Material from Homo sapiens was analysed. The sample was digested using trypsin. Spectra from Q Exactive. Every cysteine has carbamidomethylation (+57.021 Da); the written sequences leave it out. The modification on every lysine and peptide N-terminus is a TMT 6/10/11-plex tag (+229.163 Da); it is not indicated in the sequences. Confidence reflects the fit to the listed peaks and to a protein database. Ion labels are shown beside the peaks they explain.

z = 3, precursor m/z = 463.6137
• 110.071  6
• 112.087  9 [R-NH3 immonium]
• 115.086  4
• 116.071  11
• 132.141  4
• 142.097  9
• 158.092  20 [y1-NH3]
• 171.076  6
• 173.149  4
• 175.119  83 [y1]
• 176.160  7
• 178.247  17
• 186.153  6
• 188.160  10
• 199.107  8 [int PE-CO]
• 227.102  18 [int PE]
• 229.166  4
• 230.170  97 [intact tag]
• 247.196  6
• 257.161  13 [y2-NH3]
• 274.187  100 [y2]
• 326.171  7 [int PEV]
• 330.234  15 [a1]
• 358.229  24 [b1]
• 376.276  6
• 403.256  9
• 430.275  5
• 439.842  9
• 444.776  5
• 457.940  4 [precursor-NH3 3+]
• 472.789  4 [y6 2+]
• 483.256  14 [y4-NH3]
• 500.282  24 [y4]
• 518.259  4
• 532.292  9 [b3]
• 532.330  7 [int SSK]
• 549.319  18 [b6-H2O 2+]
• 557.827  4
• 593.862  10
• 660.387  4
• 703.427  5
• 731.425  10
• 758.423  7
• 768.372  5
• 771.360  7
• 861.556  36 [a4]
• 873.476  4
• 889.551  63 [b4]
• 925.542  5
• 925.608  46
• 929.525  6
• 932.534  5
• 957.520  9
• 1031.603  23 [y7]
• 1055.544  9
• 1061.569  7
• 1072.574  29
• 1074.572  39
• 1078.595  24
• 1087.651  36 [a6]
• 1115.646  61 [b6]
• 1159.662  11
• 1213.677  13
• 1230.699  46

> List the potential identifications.
QSSKPEVR (firm)

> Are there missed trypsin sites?
None were missed.

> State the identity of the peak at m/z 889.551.
Peak m/z 889.551 -> b4: the first 4 residues (QSSK), charge 1+.

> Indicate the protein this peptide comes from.
Protein O-glucosyltransferase 3 (POGLUT3, Q7Z4H8), residues 472 to 479.